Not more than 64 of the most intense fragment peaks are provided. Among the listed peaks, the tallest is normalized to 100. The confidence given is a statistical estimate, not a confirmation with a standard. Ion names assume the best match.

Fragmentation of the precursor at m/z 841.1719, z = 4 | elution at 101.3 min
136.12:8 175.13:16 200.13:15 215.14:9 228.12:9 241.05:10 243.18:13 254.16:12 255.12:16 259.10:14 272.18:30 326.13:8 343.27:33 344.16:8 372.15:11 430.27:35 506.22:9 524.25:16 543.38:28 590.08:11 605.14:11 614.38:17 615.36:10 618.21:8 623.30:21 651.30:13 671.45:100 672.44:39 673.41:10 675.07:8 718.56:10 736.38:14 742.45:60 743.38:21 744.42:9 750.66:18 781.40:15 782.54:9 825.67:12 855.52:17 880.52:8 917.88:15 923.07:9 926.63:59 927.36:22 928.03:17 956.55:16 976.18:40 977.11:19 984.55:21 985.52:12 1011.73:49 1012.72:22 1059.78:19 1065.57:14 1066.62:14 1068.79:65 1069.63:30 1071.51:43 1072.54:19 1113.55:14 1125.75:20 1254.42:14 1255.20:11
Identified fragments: 136.12 -> immonium Y; 175.13 -> y1; 254.16 -> y2-H2O; 255.12 -> y2-NH3; 272.18 -> y2; 343.27 -> y3; 430.27 -> y4; 506.22 -> b5-H2O; 524.25 -> b5; 543.38 -> y5; 614.38 -> y6; 623.30 -> b6; 651.30 -> b18 3+; 671.45 -> y7; 672.44 -> y7 iso1; 736.38 -> b7; 742.45 -> y8; 743.38 -> y8 iso1; 750.66 -> b21 3+; 825.67 -> b15 2+; 855.52 -> y9; 926.63 -> b17 2+; 956.55 -> b9; 976.18 -> b18 2+; 984.55 -> y10; 985.52 -> y10 iso1; 1011.73 -> b19 2+; 1068.79 -> b20 2+; 1071.51 -> b10; 1072.54 -> b10 iso1; 1113.55 -> y11; 1254.42 -> b23 2+
Sequence: EAGHEVIGYDPRPEVSDVANLEELAGALSAPR
ID confidence: 99%
Theoretical neutral mass: 3360.6586 Da | Mass error: -0.0 ppm | Cleavages seen: 21 of 31 | Protein's organism: Mycolicibacterium smegmatis | Residues whose order the peaks leave open: E1-E5, G8-Y9, P11-V15, S16-D17

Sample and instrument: The sample derives from Mycolicibacterium smegmatis. Sample details: material: whole cells; medium: Middlebrook 7H9; time: mid-exponential phase (OD600 0.8); genotype: nagA deletion mutant. Digestion of the proteins employed trypsin. Mass spectrometer used: Orbitrap Fusion. Low-resolution MS/MS; allow 0.5 m/z on fragment masses.